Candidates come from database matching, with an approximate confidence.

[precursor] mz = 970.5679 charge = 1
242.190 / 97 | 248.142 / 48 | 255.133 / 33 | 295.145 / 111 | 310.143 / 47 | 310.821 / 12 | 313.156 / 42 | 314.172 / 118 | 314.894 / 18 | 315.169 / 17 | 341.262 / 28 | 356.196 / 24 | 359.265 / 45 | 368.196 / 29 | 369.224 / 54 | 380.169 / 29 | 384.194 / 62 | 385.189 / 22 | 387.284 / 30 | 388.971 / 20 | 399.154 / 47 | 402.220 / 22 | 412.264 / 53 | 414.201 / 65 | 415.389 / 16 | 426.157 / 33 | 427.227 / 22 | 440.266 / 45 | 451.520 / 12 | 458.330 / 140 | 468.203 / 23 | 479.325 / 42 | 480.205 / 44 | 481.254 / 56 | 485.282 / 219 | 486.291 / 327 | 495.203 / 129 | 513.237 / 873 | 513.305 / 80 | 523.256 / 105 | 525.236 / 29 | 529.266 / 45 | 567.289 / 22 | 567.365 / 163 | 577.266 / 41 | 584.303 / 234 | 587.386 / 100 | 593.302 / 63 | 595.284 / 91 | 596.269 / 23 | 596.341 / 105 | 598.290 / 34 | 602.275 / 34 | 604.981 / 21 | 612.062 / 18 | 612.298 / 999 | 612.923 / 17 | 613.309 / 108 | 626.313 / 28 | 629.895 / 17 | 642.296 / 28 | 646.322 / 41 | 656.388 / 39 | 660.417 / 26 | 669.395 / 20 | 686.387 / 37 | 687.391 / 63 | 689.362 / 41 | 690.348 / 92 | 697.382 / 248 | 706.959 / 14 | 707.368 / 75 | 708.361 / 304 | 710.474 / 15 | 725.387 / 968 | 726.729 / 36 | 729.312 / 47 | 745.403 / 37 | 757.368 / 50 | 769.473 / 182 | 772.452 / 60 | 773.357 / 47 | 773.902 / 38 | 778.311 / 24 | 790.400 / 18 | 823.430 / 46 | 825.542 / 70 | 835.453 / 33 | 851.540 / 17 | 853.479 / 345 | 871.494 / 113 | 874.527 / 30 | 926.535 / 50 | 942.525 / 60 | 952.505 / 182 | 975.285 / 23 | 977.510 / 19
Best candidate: PTNAEVLKV (secure, 99%)
Calculated mass: 969.5495 Da
Precursor error: +11.5 ppm
Cleavages seen: 7 of 8
Order not shown by the fragments: P1-T2
Explained peaks: b6 at 612.298; b7 at 725.387; b5 at 513.237; b8 at 853.479; b7-NH3 at 708.361; a7 at 697.382; a6 at 584.303; y4 at 458.330; b5-H2O at 495.203; b6 isotope at 613.309; y5 at 587.386; internal LK at 242.190; b6-NH3 at 595.284; b7-H2O at 707.368; internal NAEV at 414.201; b4 at 384.194; y7 at 772.452; y3 at 359.265; b3 at 313.156; b8-H2O at 835.453; y3-H2O at 341.262; a4 at 356.196

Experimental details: The sample comes from Homo sapiens. Experimental condition: material: pancreatic islets; clinical group: non-diabetic donor; treatment: none (untreated); extract: HLA class I-bound peptides (W6/32 immunoprecipitation). Undigested sample; no protease applied. Instrument = timsTOF SCP.